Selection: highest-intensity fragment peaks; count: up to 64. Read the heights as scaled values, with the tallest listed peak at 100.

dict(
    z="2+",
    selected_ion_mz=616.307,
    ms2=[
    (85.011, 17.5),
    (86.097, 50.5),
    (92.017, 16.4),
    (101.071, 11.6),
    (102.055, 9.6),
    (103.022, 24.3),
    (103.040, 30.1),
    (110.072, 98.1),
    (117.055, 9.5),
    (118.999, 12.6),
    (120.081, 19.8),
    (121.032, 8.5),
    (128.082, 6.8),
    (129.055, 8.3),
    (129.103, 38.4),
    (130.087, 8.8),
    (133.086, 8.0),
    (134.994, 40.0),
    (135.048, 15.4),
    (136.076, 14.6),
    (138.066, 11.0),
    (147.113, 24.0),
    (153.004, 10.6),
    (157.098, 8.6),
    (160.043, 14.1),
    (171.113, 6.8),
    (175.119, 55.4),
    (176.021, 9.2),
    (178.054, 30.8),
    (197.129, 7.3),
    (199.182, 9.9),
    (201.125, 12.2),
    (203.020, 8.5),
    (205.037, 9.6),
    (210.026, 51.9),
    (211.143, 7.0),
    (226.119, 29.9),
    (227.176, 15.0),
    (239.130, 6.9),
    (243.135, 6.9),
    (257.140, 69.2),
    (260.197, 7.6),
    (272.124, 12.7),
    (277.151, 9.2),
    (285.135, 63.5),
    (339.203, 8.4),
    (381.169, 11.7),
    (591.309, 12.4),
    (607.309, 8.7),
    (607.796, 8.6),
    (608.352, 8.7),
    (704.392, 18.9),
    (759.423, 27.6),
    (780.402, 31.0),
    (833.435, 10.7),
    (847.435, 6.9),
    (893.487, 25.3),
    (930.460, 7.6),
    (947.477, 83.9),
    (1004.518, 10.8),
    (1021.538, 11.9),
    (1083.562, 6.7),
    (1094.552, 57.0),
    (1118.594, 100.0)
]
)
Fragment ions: 175.119 y1 +R; 591.309 y5; 704.392 y6 +L; 833.435 y7 +E; 947.477 y8 +N; 1094.552 y9 +F; 285.135 b2 +HF; 381.169 b3-18; 257.140 a2; 607.796 p-17^2; 201.125 int(LS); 243.135 int(EL); 86.097 imm L/I; 102.055 imm E; 110.072 imm H; 120.081 imm F
Peptide matches:
1. HFNELSLTDR	99%
Modified residues: none; Monoisotopic mass: 1230.5993 Da; Share of listed intensity explained: 42%; Bonds covered: 6 of 9; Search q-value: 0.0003; Taxon: Saccharomyces cerevisiae; Stretches of unproven order: S6-D9

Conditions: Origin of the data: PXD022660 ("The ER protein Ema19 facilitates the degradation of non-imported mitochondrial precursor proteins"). The study covers Chlamydomonas reinhardtii and Saccharomyces cerevisiae. Experimental condition: material: cell lysate; medium: full medium with 2% glucose; extract: GFP-Trap co-immunoprecipitation, on-bead tryptic digest. The enzyme used for digestion was trypsin. Spectrometer: Q Exactive HF. Where isotope peaks gave a fragment's charge, it was converted to its singly charged m/z.